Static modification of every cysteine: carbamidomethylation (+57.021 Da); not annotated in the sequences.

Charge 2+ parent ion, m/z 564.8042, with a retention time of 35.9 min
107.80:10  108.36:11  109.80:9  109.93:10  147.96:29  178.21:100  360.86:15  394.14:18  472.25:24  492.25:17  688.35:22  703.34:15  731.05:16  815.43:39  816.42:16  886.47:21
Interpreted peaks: y4 (472.25) | y7 (815.43) | y8 (886.47)
Candidate sequences: {"K(gg)ALTEPEAR": "90%"}
Mods: a diglycine remnant of ubiquitin on K1
Elemental formula: C47H81N15O17
Mass error: +0.3 ppm
Matched intensity: 23%
Protein match: Serine/threonine-protein kinase PLK1 (PLK1, P53350)
Protein's organism: Homo sapiens
Measured neutral mass: 1127.594 Da

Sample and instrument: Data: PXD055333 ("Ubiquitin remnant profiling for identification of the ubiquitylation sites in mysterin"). The specimen is from Homo sapiens. Sample conditions: strain: HEK293T; material: cells; genotype: mysterin RING finger mutant (H4014N) overexpression; extract: K-ε-GG ubiquitin remnant peptide enrichment. Enzyme used for proteolysis: trypsin. Recorded with HCD fragmentation (instrument: Orbitrap Fusion Lumos).